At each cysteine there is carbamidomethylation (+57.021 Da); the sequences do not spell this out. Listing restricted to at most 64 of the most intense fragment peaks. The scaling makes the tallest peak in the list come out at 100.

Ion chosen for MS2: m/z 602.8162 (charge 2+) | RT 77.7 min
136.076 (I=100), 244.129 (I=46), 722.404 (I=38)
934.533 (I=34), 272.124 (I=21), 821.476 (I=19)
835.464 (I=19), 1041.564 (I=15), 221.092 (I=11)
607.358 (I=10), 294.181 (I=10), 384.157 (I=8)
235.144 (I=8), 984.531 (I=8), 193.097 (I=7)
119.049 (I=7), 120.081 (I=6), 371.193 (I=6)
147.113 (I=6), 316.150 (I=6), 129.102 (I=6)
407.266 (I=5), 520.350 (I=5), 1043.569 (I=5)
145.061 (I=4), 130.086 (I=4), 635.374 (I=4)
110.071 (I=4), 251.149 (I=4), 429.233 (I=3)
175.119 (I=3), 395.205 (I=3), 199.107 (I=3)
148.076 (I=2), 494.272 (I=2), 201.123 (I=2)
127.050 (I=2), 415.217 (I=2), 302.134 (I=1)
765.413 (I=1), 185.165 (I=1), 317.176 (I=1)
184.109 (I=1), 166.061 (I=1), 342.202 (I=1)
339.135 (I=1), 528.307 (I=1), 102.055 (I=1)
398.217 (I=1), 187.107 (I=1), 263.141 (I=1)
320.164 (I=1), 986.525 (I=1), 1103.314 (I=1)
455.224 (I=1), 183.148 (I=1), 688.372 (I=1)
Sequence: YGYVSDLLFK [0.99]
PTMs: none | Share of listed intensity explained: 57% | Bond coverage: 9 of 9 | Taxon: Drosophila melanogaster | Measured neutral mass: 1203.618 Da
Explained peaks:
  120.081 immonium F
  129.102 y1-H2O
  130.086 y1-NH3
  136.076 immonium Y
  147.113 y1
  187.107 internal-VS
  193.097 a2
  221.092 b2
  294.181 y2
  302.134 internal-VSD
  316.150 internal-SDL
  342.202 internal-DLL
  384.157 b3
  407.266 y3
  415.217 internal-VSDL
  429.233 internal-SDLL
  520.350 y4
  635.374 y5
  722.404 y6
  821.476 y7
  984.531 y8
  1041.564 y9

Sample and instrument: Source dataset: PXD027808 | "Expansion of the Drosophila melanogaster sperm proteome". The material is from Drosophila melanogaster. Experimental condition: strain: w1118; material: sperm from seminal vesicles; time: 7 days old; medium: cornmeal medium. The peptides result from digestion with trypsin. Instrument | Q Exactive.